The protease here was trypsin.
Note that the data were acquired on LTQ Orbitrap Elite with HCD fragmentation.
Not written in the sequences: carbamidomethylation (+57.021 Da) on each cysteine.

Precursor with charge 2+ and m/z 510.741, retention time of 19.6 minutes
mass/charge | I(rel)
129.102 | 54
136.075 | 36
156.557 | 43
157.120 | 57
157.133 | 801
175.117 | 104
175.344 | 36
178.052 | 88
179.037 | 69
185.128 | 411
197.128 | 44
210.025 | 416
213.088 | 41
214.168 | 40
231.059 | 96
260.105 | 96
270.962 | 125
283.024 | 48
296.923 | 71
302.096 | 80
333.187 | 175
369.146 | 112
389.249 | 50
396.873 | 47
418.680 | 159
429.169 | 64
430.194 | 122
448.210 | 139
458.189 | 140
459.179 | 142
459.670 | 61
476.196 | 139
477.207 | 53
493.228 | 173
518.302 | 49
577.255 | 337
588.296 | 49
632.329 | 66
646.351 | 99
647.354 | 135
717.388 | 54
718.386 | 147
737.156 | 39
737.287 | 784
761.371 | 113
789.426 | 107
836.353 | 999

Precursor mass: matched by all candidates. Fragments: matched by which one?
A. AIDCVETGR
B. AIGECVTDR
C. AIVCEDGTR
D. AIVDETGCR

C, sequence AIVCEDGTR. For the b and y ions, the match counts are 5 for A, 4 for B, 9 for C and 7 for D.

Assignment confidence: 99%
Ion assignments: a2 157.13; y1 175.12; b2 185.13; internal-VC 260.11; internal-EDG 302.10; y3 333.19; y6 2+ 369.15; y7 2+ 418.68; y4 448.21; y5 577.26; y6 737.29; y7 836.35